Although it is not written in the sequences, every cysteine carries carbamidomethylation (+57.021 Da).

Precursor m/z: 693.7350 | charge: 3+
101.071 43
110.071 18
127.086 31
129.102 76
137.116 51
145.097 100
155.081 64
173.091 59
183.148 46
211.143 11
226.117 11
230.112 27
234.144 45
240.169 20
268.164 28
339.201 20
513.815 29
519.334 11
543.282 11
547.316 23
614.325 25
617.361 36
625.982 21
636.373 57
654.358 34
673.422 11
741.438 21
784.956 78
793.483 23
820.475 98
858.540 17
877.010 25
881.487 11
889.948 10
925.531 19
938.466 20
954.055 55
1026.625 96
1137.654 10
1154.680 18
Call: TAGPIASAQKQPAGKVQIVSK
Chance of being right: 0.99
Lower-ranked matches: nothing close
Modified residues: none
Calculated monoisotopic mass: 2078.1848 Da
Mass error: -0.8 ppm
Share of listed intensity explained: 78%
Bonds covered: 11 of 20
Fragment annotation:
234.144	y_2
673.422	y_6
858.540	y_8
1026.625	y_10
513.815	y_10^2
1154.680	y_11
741.438	y_14^2
784.956	y_15^2
820.475	y_16^2
877.010	y_17^2
925.531	y_18^2
617.361	y_18^3
954.055	y_19^2
636.373	y_19^3
173.091	b_2
230.112	b_3
129.102	y_1-18
1137.654	y_11-17
155.081	b_2-18
145.097	a_2
183.148	int PI-28
211.143	int PI
226.117	int QP
268.164	int GPI
339.201	int AGPI
101.071	imm. Q

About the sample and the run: Species of origin: Homo sapiens. Experimental condition: material: cell lysate; method: SILAC, Q Exactive; silac pair: MCF-10A vs MCF-7. Peptides were generated by digestion with trypsin. Precursor fragmentation: HCD.